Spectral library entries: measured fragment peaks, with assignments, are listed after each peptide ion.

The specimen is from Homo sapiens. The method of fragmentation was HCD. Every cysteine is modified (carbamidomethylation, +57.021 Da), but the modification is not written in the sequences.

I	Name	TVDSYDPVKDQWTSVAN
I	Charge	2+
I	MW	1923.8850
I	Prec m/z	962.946
ProductMz,height,ion
129.1023,27,
130.0650,78,
133.0606,50,y1
136.0757,18,Y immonium
159.0915,96,W immonium
159.1116,27,internal SV-CO
173.1285,100,a2
187.0713,35,y2-NH3
187.1079,23,internal SV
201.1232,61,b2
203.0662,25,internal DS
204.0976,79,y2
258.1440,18,internal SVA
270.1444,26,
316.1495,56,b3
385.1705,24,b4-H2O
403.1827,24,b4
481.1560,44,internal DSYD
568.3082,19,internal PVKDQ
681.2748,54,b6
695.3185,17,
703.8334,28,
717.8217,24,b12^2
718.3316,26,
754.3829,28,internal PVKDQW
759.8493,17,b13-NH3^2
768.8521,22,
793.8623,27,
794.3620,38,
802.8628,40,b14-H2O^2
845.4201,23,
852.3979,19,b15-H2O^2
852.8951,23,b15-NH3^2
855.4384,25,
924.4576,19,
1041.5317,20,
1120.5187,21,b10
1244.6193,28,y11
1248.5715,49,b11
1434.6488,20,b12
END
Match probability: 99%

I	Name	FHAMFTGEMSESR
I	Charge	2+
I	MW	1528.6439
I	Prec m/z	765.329
ProductMz,height,ion
110.0714,16,H immonium
120.0810,6,F immonium
147.1124,11,
149.0741,7,
166.0610,14,
209.1028,8,internal HA
212.1181,10,
219.1490,5,
243.0794,8,
246.1808,13,
257.1392,20,a2
260.1059,86,
261.1587,12,
262.1498,13,y2
268.1073,23,
285.1342,100,b2
356.1709,51,b3
359.1744,5,
360.2260,9,
373.1897,80,
389.2170,5,
393.2490,49,
472.2598,6,
487.2112,8,b4
492.2626,14,
506.2450,9,
506.3349,26,
520.2580,44,
591.3303,8,
609.2640,6,y5
619.3259,13,
691.7957,9,y12^2
692.2945,10,y12^2 M+1
747.8042,8,
748.3003,8,
795.3274,10,y7
896.3776,21,y8
1043.4454,29,y9
1174.4860,35,y10
1245.5228,65,y11
END
Match probability: 99%

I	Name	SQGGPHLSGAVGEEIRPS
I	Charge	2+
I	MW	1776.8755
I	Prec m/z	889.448
ProductMz,height,ion
203.1032,15,y2
235.1201,8,internal PH
294.9519,7,
359.2037,6,y3
472.2908,31,y4
536.2589,14,a6
564.2586,34,b6
565.2533,6,
601.3348,8,y5
649.3443,26,a7
660.3157,6,b7-NH3
677.3408,42,b7
683.9818,6,
724.8845,27,y14^2
725.3768,8,
746.3630,7,b8-H2O
753.3866,8,y15^2
753.8978,6,
764.3713,23,b8
781.9065,54,y16^2
787.4037,31,y7
788.4011,47,b16^2
821.4012,6,b9
837.4195,6,y17-NH3^2
837.9315,6,
862.9264,14,
863.4257,25,
869.0989,8,
880.4395,27,precursor-H2O^2
886.4624,18,y8
892.4146,13,b10
957.4952,6,y9
991.4980,20,b11
1014.5259,42,y10
1101.5546,100,y11
1103.5830,8,
1177.5719,9,b13
1214.6516,45,y12
1306.5844,8,b14
1547.2578,6,
END
Match probability: 99%

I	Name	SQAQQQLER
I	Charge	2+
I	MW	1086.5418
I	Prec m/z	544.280
ProductMz,height,ion
123.4302,1,
138.3966,1,
142.9650,1,
159.8258,1,
175.1196,14,y1
181.0609,16,
188.1039,2,a2
198.0880,3,b2-H2O
199.0712,8,b2-NH3
200.1028,4,internal QA
216.0984,56,b2
253.1290,3,
269.1251,2,b3-H2O
287.1353,19,b3
304.1613,16,y2
315.0409,2,
375.1496,2,
415.1935,2,b4
417.2460,11,y3
491.7565,2,y8-H2O^2
517.7524,2,
518.2531,2,
526.8575,2,
656.3397,7,y5-NH3
673.3655,31,y5
784.3992,10,b7
801.4214,35,y6
855.4436,3,
872.4598,100,y7
913.4139,2,
984.5097,3,
END
Match probability: 99%

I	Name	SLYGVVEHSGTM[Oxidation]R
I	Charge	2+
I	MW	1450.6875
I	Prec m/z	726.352
ProductMz,height,ion
132.1017,6,
136.0755,16,Y immonium
173.1286,5,a2
201.1236,6,b2
249.1597,5,internal LY-CO
277.1551,4,internal LY
294.9496,5,
355.0681,4,
402.3619,5,
421.2081,17,b4
429.0883,5,
480.2211,5,y4
492.2837,6,a5
502.2645,7,b5-H2O
504.2648,5,
508.6300,4,
520.2782,16,b5
536.2663,4,
544.7628,23,y10^2
567.2564,13,y5
594.2991,5,y11-CH4SO^2
594.7933,4,
626.2936,43,y11^2
694.3524,100,precursor-CH4SO^2
704.3190,28,y6
708.3254,4,
717.3471,34,precursor-H2O^2
758.6007,4,
769.3491,5,
814.3738,6,
833.3622,25,y7
833.8854,5,
868.4207,11,
902.4374,4,
932.4199,37,y8
942.4348,5,
1014.4502,4,
1023.4567,6,
1088.5278,6,y10
1213.9612,4,
END
Match probability: 99%